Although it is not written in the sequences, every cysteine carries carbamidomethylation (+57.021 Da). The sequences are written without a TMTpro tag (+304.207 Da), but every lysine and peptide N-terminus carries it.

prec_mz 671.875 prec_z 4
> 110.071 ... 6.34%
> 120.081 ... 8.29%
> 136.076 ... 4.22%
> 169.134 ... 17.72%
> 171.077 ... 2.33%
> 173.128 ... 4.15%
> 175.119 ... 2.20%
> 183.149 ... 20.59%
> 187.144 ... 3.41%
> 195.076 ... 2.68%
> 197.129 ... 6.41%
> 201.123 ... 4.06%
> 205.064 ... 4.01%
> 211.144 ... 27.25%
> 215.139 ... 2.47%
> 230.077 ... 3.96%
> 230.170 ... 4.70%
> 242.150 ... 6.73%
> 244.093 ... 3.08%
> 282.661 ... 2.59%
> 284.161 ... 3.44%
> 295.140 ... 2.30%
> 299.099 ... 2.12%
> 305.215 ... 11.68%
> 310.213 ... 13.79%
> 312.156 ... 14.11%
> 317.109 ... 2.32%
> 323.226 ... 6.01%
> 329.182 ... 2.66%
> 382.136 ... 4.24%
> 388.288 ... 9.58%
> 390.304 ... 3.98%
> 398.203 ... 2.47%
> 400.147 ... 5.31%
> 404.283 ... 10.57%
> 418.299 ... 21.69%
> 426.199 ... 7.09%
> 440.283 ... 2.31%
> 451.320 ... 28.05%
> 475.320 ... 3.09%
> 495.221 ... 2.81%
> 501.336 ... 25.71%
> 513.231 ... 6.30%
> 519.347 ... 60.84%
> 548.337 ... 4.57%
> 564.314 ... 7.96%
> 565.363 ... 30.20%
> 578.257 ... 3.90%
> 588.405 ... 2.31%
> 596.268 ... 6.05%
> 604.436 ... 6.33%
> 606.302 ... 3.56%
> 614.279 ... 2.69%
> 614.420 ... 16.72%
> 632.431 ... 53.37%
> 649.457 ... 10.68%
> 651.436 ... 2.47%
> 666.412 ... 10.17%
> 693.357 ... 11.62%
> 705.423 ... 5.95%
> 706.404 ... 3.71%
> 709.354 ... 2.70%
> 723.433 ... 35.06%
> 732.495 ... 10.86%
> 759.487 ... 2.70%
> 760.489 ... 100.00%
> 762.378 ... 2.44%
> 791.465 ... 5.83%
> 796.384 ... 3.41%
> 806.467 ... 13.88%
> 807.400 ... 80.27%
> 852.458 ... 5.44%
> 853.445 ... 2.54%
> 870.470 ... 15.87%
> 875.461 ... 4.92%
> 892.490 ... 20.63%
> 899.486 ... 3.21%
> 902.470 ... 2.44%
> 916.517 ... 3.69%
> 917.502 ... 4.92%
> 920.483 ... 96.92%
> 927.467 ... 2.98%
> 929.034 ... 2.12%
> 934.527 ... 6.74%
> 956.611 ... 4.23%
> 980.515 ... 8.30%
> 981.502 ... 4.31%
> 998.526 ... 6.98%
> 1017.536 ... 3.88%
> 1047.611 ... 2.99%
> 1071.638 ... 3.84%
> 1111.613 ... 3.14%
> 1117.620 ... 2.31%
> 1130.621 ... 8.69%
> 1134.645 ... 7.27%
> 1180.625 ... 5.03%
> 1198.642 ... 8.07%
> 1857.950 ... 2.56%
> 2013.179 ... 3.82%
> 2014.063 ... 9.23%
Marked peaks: 451.320 y1, 565.363 y2, 666.412 y3, 723.433 y4, 870.470 y5, 998.526 y6, 1111.613 y7, 1198.642 y8, 418.299 b1, 519.347 b2, 632.431 b3, 760.489 b4, 956.611 b6, 1071.638 b7, 548.337 y2-NH3, 705.423 y4-H2O, 706.404 y4-NH3, 806.467 y5-CH4SO, 852.458 y5-H2O, 853.445 y5-NH3, 934.527 y6-CH4SO, 980.515 y6-H2O, 981.502 y6-NH3, 1047.611 y7-CH4SO, 1134.645 y8-CH4SO, 1180.625 y8-H2O, 501.336 b2-H2O, 614.420 b3-H2O, 390.304 a1, 604.436 a3, 732.495 a4, 169.134 internal PV-CO, 173.128 internal IS-CO, 187.144 internal TL-CO, 197.129 internal PV, 201.123 internal IS, 205.064 internal M[Oxidation]G, 215.139 internal TL, 230.077 internal DN, 242.150 internal LQ, 299.099 internal DNS-H2O, 312.156 internal PVD, 317.109 internal DNS, 329.182 internal SLQ, 426.199 internal PVDN, 513.231 internal PVDNS, 614.279 internal PVDNST, 305.215 intact tag
Ranking:
#1 LTLQPVDNSTISLQM[Oxidation]GTNK | very high
Modified residues: oxidation on M15 | Chemical formula: C103[13C]14H200N26[15N]4O38S | Calculated monoisotopic mass: 2683.4712 Da | Intensity explained: 57%

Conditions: The biological material was derived from Rattus norvegicus. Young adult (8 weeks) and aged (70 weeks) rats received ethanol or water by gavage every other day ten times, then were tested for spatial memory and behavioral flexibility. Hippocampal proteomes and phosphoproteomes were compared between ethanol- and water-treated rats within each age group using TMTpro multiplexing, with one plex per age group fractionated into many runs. Recorded for this sample: material: hippocampus; time: young adult (8 weeks old at start); tmt mix: ethanol gavage and water gavage rats; fraction: 10. Digestion: trypsin. Instrument: Q Exactive HF.